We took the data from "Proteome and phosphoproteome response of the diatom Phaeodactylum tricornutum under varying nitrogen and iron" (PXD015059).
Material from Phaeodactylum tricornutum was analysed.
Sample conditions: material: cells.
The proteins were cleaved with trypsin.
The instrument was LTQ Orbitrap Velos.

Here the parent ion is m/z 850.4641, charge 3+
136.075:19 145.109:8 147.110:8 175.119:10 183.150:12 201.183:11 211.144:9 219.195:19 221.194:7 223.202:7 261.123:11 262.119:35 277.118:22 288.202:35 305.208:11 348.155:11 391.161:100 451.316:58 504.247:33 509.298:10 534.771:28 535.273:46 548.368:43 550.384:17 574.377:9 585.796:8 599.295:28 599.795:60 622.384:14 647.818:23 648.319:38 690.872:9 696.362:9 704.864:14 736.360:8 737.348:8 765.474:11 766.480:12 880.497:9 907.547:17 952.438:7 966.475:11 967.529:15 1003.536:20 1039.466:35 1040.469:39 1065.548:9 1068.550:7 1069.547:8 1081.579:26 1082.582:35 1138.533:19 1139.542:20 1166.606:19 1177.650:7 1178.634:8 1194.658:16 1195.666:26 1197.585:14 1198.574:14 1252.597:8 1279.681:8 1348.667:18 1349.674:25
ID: [+304.2054]-GVIEQGDYISEFPYVPK[+304.2054]
Confidence in the match: 0.90
Theoretical neutral mass: 2548.3675 Da
Error: +1.2 ppm
Share of listed intensity explained: 17%
Cleavages seen: 7 of 16
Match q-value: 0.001
Protein's organism: Phaeodactylum tricornutum
Interpreted peaks:
  451.316 y1
  548.368 y2
  1349.674 b10-NH3
  1003.536 b7
  1166.606 b8
  136.075 imm. Y
  907.547 y5
  574.377 b3
  1279.681 b9